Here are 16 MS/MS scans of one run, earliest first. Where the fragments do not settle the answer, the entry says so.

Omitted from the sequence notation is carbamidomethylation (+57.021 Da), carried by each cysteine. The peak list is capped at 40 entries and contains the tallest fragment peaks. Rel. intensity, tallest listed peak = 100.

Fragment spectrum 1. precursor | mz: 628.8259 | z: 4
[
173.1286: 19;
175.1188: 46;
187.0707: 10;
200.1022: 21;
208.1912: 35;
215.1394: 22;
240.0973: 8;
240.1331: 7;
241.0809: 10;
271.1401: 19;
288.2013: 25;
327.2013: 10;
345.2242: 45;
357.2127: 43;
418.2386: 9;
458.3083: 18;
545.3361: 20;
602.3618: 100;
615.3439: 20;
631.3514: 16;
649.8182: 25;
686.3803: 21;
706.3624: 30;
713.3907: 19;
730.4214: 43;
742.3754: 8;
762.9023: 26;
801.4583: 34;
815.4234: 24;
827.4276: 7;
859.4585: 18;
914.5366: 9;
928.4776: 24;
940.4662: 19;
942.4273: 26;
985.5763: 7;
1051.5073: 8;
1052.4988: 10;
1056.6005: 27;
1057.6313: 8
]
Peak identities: 602.36 (y6) | 175.12 (y1) | 345.22 (y3) | 357.21 (b3) | 730.42 (y7) | 706.36 (b13^2) | 762.90 (b14^2) | 649.82 (b12^2) | 200.10 (AQ internal) | 545.34 (y5) | 713.39 (y7-17) | 859.46 (y8) | 458.31 (y4) | 827.43 (b15^2)
Proposed peptide: KLDPAQSASREN(deam)LLEEQGSIAVR - 0.65; KLDPAQ(deam)SASRENLLEEQGSIAVR - 0.25
The fragments leave the site open.

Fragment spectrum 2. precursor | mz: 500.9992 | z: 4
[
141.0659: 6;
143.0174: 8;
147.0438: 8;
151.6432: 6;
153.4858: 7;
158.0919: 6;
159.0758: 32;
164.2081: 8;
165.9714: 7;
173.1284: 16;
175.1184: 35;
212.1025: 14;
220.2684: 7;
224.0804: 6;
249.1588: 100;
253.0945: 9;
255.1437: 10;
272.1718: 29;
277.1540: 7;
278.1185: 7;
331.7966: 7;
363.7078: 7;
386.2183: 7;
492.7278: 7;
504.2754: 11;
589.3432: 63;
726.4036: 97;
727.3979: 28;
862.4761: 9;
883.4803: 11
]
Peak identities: 249.16 (a2) | 726.40 (y6) | 589.34 (y5) | 175.12 (y1) | 159.08 (AS internal) | 272.17 (y2) | 255.14 (y2-17) | 253.09 (DH internal) | 277.15 (b2) | 363.71 (y6^2) | 141.07 (AS-18 internal) | 158.09 (y1-17)
Proposed peptide: YLASASAMDHARHGFLPR isolated at M+1 - 0.80

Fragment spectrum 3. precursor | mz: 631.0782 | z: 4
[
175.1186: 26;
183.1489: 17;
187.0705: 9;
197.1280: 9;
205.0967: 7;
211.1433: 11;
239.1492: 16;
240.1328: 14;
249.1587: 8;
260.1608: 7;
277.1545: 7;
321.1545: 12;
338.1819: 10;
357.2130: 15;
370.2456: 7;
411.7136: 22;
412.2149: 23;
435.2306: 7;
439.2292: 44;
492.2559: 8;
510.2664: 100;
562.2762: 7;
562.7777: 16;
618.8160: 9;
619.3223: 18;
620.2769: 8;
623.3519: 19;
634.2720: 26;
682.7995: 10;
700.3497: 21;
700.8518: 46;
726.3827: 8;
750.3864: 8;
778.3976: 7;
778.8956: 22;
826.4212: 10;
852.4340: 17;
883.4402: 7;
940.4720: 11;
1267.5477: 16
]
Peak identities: 510.27 (y4) | 439.23 (y3) | 175.12 (y1) | 623.35 (y5) | 239.15 (b2-18) | 240.13 (b2-17) | 321.15 (y2-17) | 338.18 (y2) | 826.42 (b14-17^2) | 492.26 (y4-18) | 726.38 (b12-17^2) | 370.25 (b3) | 883.44 (b15-17^2)
Proposed peptide: QKLQDETNLRLEAENNLATYR isolated at M+2 - 0.40; QKLQDETNLRLEAEN(deam)NLATYR isolated at M+1 - 0.25; QKLQDETNLRLEAENN(deam)LATYR isolated at M+1 - 0.20
A deamidated peptide is hard to tell from a heavier isotope of the unmodified one.

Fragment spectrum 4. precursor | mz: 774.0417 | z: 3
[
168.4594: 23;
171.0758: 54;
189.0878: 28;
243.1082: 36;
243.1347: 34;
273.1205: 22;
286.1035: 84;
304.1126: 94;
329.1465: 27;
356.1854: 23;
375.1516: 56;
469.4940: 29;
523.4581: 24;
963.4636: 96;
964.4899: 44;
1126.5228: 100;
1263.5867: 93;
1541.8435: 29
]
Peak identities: 1126.52 (y10) | 963.46 (y9) | 304.11 (b3) | 1263.59 (y11) | 286.10 (b3-18) | 375.15 (b4) | 171.08 (b2-18) | 243.11 (NQ internal) | 189.09 (b2)
Proposed peptide: STDAINQINVHYGGVTNLCSR isolated at M+1 - 0.70; STDAIN(deam)QINVHYGGVTNLCSR - 0.10; STDAINQIN(deam)VHYGGVTNLCSR - 0.05
A deamidated peptide is hard to tell from a heavier isotope of the unmodified one.

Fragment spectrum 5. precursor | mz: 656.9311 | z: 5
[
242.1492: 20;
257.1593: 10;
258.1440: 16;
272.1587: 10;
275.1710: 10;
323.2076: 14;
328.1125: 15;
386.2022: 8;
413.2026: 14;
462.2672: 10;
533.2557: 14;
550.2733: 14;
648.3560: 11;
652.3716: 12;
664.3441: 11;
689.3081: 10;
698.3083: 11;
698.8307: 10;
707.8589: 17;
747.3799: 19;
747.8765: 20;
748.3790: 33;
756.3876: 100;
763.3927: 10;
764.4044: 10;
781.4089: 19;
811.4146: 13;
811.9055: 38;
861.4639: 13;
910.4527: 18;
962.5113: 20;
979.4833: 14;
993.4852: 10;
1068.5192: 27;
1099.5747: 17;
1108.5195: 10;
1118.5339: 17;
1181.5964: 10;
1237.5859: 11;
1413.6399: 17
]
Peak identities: 756.39 (y13^2) | 748.38 (y6) | 962.51 (y8) | 747.88 (y13-17^2) | 242.15 (IQ internal) | 781.41 (b7) | 747.38 (y13-18^2) | 707.86 (y12^2) | 1413.64 (b13) | 1099.57 (y9) | 258.14 (y2-17) | 328.11 (b3-18) | 979.48 (b9-18) | 323.21 (PPK internal) | 413.20 (PSVE internal) | 533.26 (y4) | 861.46 (y7) | 698.31 (b13-18^2) | 664.34 (y11^2) | 275.17 (y2) | 272.16 (TGI internal) | 1108.52 (b10-18) | 763.39 (b7-18) | 257.16 (y2-18) | 386.20 (y3-18)
Proposed peptide: ESEPPKLTDEETGIIQPSVEHTLSKEEQK isolated at M+2 - 0.85; ESEPPKLTDEETGIIQ(deam)PSVEHTLSKEEQK isolated at M+1 - 0.05
A deamidated peptide is hard to tell from a heavier isotope of the unmodified one.
Mods: none
Chemical formula: C140H228N36O54
Share of listed intensity explained: 68%
Bonds covered: 11 of 28
Residues the ladder does not order: E1-L7, T8-G13, I14-Q16, V19-E20, S24-K25, Q28-K29

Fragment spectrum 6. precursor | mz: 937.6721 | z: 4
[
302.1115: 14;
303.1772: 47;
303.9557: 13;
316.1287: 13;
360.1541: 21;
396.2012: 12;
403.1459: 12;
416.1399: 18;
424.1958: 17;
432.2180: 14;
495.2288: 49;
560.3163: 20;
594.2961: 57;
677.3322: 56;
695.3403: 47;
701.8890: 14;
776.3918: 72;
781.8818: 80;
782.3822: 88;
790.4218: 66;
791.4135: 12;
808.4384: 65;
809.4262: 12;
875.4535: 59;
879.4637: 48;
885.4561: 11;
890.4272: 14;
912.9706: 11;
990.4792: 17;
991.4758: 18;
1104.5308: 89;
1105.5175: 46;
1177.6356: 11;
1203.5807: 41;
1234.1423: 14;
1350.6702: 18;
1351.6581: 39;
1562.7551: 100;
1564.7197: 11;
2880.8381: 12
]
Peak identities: 1562.76 (y13) | 1104.53 (y9) | 782.38 (y13^2 isotope) | 781.88 (y13^2) | 776.39 (y6) | 790.42 (b9-18) | 808.44 (b9) | 875.45 (y7) | 594.30 (b7) | 677.33 (b8-18) | 495.23 (b6) | 879.46 (b10) | 695.34 (b8) | 303.18 (y2) | 1105.52 (b12-17) | 1203.58 (y10) | 360.15 (PDF internal) | 560.32 (y4) | 1350.67 (y11) | 416.14 (QDDG internal) | 991.48 (y8 isotope) | 424.20 (b5) | 990.48 (y8) | 302.11 (DW internal) | 432.22 (y3) | 316.13 (WE internal) | 396.20 (a5)
Proposed peptide: ASAGHAVTIAQDDGGADDWETDPDFVNDVSEKEQR isolated at M+2 - 0.85
Mods: none
Chemical formula: C156H233N45O63
Share of listed intensity explained: 86%
Bonds covered: 16 of 34
Residues the ladder does not order: A1-H5, Q11-D22, P23-D24, S30-E31, Q34-R35

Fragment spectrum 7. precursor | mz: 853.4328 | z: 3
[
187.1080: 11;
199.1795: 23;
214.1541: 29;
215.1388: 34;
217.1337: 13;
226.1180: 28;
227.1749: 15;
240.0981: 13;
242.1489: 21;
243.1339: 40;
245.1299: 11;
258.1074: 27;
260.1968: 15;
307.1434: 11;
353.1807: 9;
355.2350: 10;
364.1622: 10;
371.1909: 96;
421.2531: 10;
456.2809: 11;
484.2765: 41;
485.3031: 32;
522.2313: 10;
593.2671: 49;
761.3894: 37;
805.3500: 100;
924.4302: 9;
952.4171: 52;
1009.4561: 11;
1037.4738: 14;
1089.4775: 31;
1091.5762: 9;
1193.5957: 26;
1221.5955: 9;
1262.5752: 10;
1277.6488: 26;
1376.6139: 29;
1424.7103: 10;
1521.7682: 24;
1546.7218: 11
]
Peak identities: 805.35 (y8) | 371.19 (b3) | 952.42 (y9) | 593.27 (y6) | 484.28 (b4) | 243.13 (b2) | 215.14 (a2) | 1089.48 (y10) | 1376.61 (y13) | 214.15 (QL-28 internal) | 258.11 (EQ internal) | 199.18 (LI-28 internal) | 242.15 (QL internal) | 227.17 (LI internal) | 240.10 (EQ-18 internal) | 217.13 (FP-28 internal) | 245.13 (FP internal) | 307.14 (y2) | 1546.72 (y15) | 456.28 (a4) | 364.16 (y3) | 355.24 (QLI internal) | 522.23 (y5) | 924.43 (y18^2) | 353.18 (b3-18)
Proposed peptide: LEQLILSDVGISSLHFPDAGTGCK isolated at M+1 - 0.99
Mods: only the fixed ones
Chemical formula: C112H181N29O37S
Share of listed intensity explained: 72%
Bonds covered: 13 of 23
Residues the ladder does not order: L1-E2, S7-V9, G10-I11, S12-L14, P17-D18, G20-T21, C23-K24

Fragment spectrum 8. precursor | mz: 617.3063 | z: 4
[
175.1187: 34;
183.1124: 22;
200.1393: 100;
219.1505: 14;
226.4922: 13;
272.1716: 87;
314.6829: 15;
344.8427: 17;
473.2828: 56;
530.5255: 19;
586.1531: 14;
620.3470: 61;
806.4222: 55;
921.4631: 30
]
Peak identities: 620.35 (y5) | 473.28 (y4) | 806.42 (y6) | 175.12 (y1) | 921.46 (y7)
Proposed peptide: N(deam)IFVYHEDGKEIVDWFNALR - 0.65; NIFVYHEDGKEIVDWFNALR isolated at M+1 - 0.25
A deamidated peptide is hard to tell from a heavier isotope of the unmodified one.

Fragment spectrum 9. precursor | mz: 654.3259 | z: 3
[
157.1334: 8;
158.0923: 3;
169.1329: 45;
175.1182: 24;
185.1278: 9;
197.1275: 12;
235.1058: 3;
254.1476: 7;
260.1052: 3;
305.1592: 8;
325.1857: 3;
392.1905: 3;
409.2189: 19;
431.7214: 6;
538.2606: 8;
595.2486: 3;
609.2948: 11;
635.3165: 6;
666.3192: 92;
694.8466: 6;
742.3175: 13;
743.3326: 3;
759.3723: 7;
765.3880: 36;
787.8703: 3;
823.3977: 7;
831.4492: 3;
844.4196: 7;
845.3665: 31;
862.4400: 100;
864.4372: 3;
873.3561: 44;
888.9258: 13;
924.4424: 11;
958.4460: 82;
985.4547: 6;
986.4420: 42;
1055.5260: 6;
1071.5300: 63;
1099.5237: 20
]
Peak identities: 862.44 (y8) | 666.32 (y6) | 958.45 (a8) | 1071.53 (a9) | 169.13 (PV-28 internal) | 873.36 (b7) | 986.44 (b8) | 765.39 (y7) | 845.37 (a7) | 175.12 (y1) | 1099.52 (b9) | 409.22 (y3) | 888.93 (y15^2) | 742.32 (b6) | 197.13 (PV internal) | 924.44 (y16^2) | 609.29 (y5) | 185.13 (b2) | 157.13 (a2) | 538.26 (y4) | 823.40 (y14^2) | 759.37 (y13^2) | 254.15 (PVG internal) | 844.42 (y8-18) | 431.72 (y8^2) | 260.11 (MQ internal) | 235.11 (SF internal) | 392.19 (y3-17) | 325.19 (PVGA internal) | 158.09 (y1-17) | 595.25 (b5)
Proposed peptide: LAMQEFMILPVGAESFR, carrying a sodium ion in place of a proton (+21.982 Da) at an undetermined site - 0.90

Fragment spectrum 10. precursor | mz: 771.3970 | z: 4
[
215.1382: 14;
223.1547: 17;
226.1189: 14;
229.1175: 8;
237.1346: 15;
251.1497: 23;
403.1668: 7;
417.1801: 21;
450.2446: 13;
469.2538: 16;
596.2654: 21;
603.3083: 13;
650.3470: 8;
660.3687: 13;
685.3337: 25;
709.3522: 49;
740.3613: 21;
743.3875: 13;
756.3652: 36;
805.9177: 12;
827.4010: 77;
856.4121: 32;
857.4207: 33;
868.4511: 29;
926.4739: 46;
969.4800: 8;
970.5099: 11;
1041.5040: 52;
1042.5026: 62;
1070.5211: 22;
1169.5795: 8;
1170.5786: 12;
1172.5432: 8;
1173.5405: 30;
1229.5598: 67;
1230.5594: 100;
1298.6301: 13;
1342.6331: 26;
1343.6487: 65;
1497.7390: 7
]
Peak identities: 709.35 (b6) | 857.42 (b7 isotope) | 856.41 (b7) | 868.45 (y7) | 251.15 (b2) | 1070.52 (y9) | 740.36 (y6) | 596.27 (b5) | 223.15 (a2) | 603.31 (y5) | 1298.63 (y11) | 805.92 (y14^2) | 1170.58 (y10 isotope) | 1169.58 (y10) | 969.48 (b26^3) | 1497.74 (y13)
Proposed peptide: HITDEIFLTTAEVIAQQ(deam)VSDKHLEEGR isolated at M+2 - 0.75; HITDEIFLTTAEVIAQ(deam)QVSDKHLEEGR isolated at M+2 - 0.10; HITDEIFLTTAEVIAQQVSDKHLEEGR isolated at M+3 - 0.05
A deamidated peptide is hard to tell from a heavier isotope of the unmodified one.

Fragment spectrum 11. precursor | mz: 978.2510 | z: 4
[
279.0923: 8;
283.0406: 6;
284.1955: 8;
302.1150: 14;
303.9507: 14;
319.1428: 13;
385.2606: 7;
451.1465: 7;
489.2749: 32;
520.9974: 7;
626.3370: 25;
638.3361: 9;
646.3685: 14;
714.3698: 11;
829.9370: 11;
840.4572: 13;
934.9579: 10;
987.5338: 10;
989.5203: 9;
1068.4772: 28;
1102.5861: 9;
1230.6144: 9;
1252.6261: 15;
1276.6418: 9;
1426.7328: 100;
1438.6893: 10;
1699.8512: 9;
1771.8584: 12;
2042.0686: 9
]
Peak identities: 1426.73 (y13) | 489.27 (y5) | 626.34 (y6) | 302.12 (b3-18) | 840.46 (y8) | 987.53 (y9) | 1230.61 (y11) | 1699.85 (y16)
Proposed peptide: SMTCPPTGLTEDILTHIGNVASSVPVENFTIHGGLSR isolated at M+2 - 0.50; SMTCPPTGLTEDILTHIGN(deam)VASSVPVENFTIHGGLSR isolated at M+1 - 0.05
A deamidated peptide is hard to tell from a heavier isotope of the unmodified one.

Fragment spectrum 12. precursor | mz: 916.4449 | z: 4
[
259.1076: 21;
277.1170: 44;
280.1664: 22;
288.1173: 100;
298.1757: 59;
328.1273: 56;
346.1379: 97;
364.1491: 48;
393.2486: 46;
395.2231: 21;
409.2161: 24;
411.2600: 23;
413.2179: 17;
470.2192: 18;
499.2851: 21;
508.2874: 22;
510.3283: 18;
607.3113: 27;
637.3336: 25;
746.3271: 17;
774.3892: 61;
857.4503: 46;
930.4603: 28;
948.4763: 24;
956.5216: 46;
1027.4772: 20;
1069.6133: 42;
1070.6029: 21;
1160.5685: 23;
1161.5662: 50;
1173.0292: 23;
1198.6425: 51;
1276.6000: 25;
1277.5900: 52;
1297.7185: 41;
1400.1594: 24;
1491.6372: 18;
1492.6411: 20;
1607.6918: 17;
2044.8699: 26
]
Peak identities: 288.12 (TDA internal) | 346.14 (b3-18) | 774.39 (y6) | 298.18 (PIS internal) | 1277.59 (y22^2) | 1161.57 (y10 isotope) | 364.15 (b3) | 277.12 (b2) | 2044.87 (y17) | 637.33 (y5) | 409.22 (y3) | 1160.57 (y10) | 411.26 (PISL internal) | 508.29 (y4) | 280.17 (PIS-18 internal) | 259.11 (b2-18) | 510.33 (PISLV internal) | 746.33 (y13^2)
Proposed peptide: EFSITDAVPFPISLVWN(deam)HDSEDTEGVHEVFSR isolated at M+2 - 0.65; EFSITDAVPFPISLVWNHDSEDTEGVHEVFSR isolated at M+3 - 0.25
A deamidated peptide is hard to tell from a heavier isotope of the unmodified one.

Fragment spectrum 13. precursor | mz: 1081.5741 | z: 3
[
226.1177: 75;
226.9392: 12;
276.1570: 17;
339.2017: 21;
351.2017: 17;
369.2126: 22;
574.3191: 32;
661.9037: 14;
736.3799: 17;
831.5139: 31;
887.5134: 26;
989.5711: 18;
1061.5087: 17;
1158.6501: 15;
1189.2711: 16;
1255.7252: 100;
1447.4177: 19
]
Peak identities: 1255.73 (y12) | 226.12 (PQ internal) | 574.32 (y5) | 887.51 (y8) | 369.21 (PGLT internal) | 339.20 (PQL internal) | 1061.51 (b21-18^2) | 276.16 (y2) | 1158.65 (y11)
Proposed peptide: VDPQLAN(deam)GHLSYFLGAIGMPGLTSLIGIQEK isolated at M+2 - 0.40; VDPQLANGHLSYFLGAIGMPGLTSLIGIQEK isolated at M+3 - 0.15
A deamidated peptide is hard to tell from a heavier isotope of the unmodified one.

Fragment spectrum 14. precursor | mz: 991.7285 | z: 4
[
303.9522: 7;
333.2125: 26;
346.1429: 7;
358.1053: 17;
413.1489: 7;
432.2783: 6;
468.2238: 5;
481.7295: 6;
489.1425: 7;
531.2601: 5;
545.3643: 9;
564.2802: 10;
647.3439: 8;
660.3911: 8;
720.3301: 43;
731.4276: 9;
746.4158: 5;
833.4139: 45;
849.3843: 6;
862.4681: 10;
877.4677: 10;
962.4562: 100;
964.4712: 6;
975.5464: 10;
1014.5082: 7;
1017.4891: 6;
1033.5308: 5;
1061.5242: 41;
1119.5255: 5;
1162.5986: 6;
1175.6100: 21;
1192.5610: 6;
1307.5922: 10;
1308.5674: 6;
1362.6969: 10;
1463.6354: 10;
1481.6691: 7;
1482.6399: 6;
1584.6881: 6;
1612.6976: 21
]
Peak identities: 962.46 (b8) | 833.41 (b7) | 720.33 (b6) | 1061.52 (b9) | 333.21 (y3) | 1175.61 (y21^2) | 1612.70 (b14) | 1307.59 (b11) | 862.47 (y8) | 975.55 (y9) | 1463.64 (b13-18) | 731.43 (y7) | 545.36 (y5) | 660.39 (y6) | 346.14 (VMD internal) | 432.28 (y4) | 1192.56 (b10) | 481.73 (b8^2) | 1033.53 (a9) | 531.26 (b9^2)
Proposed peptide: DGRDYIIEVMDSSMPLIGEHVEEDKQLMADLVVSK isolated at M+2 - 0.80; DGRDYIIEVMDSSMPLIGEHVEEDKQ(deam)LMADLVVSK isolated at M+1 - 0.05
A deamidated peptide is hard to tell from a heavier isotope of the unmodified one.

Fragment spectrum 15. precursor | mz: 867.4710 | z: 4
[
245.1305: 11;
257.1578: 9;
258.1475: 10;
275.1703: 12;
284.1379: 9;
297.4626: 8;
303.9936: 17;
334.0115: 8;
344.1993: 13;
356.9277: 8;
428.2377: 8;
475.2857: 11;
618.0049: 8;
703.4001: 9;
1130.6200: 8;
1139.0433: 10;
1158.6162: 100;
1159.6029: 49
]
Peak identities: 1158.62 (y10) | 344.20 (LVM internal) | 275.17 (y2) | 475.29 (y4) | 245.13 (ML internal) | 258.15 (y2-17) | 703.40 (y6) | 284.14 (PW internal)
Proposed peptide: FSLDAISLKDTLVMLVVDMSKPWTALDSLQK isolated at M+2 - 0.60

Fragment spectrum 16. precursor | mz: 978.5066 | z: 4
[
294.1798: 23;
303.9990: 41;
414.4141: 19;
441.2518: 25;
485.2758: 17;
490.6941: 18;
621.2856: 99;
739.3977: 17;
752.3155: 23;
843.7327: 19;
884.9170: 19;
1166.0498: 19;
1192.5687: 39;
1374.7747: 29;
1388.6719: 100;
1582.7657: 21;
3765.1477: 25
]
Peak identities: 621.29 (y5) | 1192.57 (y10) | 441.25 (PVML internal) | 294.18 (y2)
Proposed peptide: ASEPILSVLM(ox)WGVNHTINELSNVPVPVMLMPDDFK isolated at M+2 - 0.40; ASEPILSVLM(ox)WGVNHTIN(deam)ELSNVPVPVMLMPDDFK isolated at M+1 - 0.05; ASEPILSVLM(ox)WGVNHTINELSN(deam)VPVPVMLMPDDFK isolated at M+1 - 0.05; ASEPILSVLM(ox)WGVN(deam)HTINELSNVPVPVMLMPDDFK isolated at M+1 - 0.05
A deamidated peptide is hard to tell from a heavier isotope of the unmodified one.

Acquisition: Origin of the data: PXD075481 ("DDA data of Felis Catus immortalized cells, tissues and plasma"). This one is from Felis catus. Sample details: material: brain tissue; health: healthy. Enzyme: trypsin. Data were collected with HCD fragmentation on Q Exactive HF.